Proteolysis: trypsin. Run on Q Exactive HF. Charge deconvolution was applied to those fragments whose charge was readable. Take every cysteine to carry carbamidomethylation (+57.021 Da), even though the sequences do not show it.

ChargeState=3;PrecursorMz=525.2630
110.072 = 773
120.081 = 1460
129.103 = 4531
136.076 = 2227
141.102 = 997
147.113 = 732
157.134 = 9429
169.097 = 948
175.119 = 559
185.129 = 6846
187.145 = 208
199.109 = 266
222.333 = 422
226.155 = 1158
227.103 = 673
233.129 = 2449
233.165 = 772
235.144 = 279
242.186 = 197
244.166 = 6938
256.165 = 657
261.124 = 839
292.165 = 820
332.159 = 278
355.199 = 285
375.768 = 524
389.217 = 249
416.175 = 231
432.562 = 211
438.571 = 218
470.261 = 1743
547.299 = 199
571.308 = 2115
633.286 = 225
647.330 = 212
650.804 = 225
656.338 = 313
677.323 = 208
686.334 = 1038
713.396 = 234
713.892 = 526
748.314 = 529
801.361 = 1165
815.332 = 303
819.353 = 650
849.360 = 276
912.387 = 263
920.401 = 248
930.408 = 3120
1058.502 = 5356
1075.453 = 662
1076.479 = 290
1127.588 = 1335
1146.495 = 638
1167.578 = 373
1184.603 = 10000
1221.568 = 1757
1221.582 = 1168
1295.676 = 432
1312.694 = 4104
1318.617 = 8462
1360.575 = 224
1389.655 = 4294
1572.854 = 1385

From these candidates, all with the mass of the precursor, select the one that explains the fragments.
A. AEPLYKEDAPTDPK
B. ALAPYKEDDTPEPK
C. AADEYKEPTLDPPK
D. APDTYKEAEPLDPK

The answer is B, ALAPYKEDDTPEPK. b and y ions with a match: 2 for A, 13 for B, 2 for C and 3 for D.

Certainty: 99%
Peak annotations:
y(1)-H2O: 129.103
imm. Y: 136.076
AP-CO internal: 141.102
y(1): 147.113
a(2): 157.134
AP internal: 169.097
b(2): 185.129
TP internal: 199.109
y(2)-H2O: 226.155
PE internal: 227.103
PY-CO internal: 233.129
y(2): 244.166
b(3): 256.165
PY internal: 261.124
YK internal: 292.165
APY internal: 332.159
y(3)-H2O: 355.199
PYK internal: 389.217
y(4): 470.261
y(5): 571.308
PYKED internal: 633.286
y(11)-H2O^2: 650.804
y(6): 686.334
PYKEDD internal: 748.314
y(7): 801.361
y(8)-H2O: 912.387
y(8): 930.408
y(9): 1058.502
y(10): 1221.568
y(11): 1318.617
y(12): 1389.655